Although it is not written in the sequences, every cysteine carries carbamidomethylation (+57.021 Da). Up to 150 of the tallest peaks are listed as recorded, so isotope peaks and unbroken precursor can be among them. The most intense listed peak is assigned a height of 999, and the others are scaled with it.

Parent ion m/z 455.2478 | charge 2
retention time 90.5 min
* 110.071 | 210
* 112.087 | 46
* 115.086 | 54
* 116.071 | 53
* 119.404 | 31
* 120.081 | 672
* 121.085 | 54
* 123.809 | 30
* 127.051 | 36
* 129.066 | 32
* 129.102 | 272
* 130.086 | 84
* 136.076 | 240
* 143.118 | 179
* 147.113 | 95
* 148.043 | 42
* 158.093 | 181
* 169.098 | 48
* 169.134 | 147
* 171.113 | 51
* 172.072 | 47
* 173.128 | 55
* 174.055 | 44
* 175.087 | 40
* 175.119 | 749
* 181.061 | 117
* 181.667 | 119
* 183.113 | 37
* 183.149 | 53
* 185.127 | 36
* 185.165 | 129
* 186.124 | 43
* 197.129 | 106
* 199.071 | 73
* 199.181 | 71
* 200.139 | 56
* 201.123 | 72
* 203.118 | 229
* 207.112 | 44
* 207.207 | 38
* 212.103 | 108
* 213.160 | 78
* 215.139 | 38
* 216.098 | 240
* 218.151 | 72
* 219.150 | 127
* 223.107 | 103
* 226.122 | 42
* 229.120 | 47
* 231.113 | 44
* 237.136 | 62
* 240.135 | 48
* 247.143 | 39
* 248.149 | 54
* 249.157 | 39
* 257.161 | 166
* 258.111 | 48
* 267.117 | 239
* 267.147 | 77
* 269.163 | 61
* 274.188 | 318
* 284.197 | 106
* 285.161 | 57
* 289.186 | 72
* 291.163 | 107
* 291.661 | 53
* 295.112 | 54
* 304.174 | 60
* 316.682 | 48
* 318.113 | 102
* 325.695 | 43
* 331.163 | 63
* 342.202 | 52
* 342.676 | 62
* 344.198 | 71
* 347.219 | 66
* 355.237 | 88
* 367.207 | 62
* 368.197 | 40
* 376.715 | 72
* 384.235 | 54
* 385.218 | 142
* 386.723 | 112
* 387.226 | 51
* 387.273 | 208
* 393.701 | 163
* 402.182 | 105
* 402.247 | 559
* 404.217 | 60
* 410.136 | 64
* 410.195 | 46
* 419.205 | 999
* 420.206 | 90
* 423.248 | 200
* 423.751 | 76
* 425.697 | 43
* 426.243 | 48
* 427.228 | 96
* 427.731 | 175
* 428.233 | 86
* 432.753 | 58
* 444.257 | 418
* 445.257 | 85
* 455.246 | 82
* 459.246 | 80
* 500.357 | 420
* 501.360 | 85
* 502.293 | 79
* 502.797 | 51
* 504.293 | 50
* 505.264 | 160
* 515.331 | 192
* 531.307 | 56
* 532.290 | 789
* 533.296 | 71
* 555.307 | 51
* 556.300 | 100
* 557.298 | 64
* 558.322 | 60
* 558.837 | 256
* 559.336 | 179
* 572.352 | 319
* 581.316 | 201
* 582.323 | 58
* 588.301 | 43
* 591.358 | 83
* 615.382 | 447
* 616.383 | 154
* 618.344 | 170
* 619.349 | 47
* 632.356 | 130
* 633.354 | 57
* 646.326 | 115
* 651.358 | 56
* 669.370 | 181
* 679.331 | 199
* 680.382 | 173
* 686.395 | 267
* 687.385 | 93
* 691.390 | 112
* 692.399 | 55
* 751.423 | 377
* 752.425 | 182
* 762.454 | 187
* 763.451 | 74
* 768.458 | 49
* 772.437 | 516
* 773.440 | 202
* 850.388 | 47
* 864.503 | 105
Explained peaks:
112.087 → imm(R-NH3)
120.081 → imm(F)
121.085 → imm(F) 13C
158.093 → y1-NH3
175.119 → y1
231.113 → b2-CH4SO
257.161 → y2-NH3
267.117 → a2
274.188 → y2
295.112 → b2
342.202 → int. DLL
387.273 → y3
410.136 → b3
423.248 → p-CH4SO++
423.751 → p-CH4SO++ 13C
455.246 → p++
500.357 → y4
501.360 → y4 13C
615.382 → y5
616.383 → y5 13C
762.454 → y6
763.451 → y6 13C
First choice: M[Oxidation]FDLLVR
Estimated probability: 99%
Molecular formula: C41H68N10O11S
Calculated monoisotopic mass: 908.4790 Da
Matched intensity: 23%
Protein match: 2-isopropylmalate synthase (leuA, P9WQB3)
Position in protein: 98-104
Species: Mycobacterium tuberculosis
Precursor neutral mass: 908.481 Da
Looks chimeric with: RFDLM[Oxidation]NGIQVR/3 at m/z 455.58, with y3 402.247, b3 419.205, y4 515.331, b4 532.290, y5 572.352, y6 686.395, b7 850.388

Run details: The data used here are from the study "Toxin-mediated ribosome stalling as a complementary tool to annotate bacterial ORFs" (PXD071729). Sample: Mycobacterium tuberculosis H37Rv. Protease for the digest: trypsin. The data come from Orbitrap Eclipse.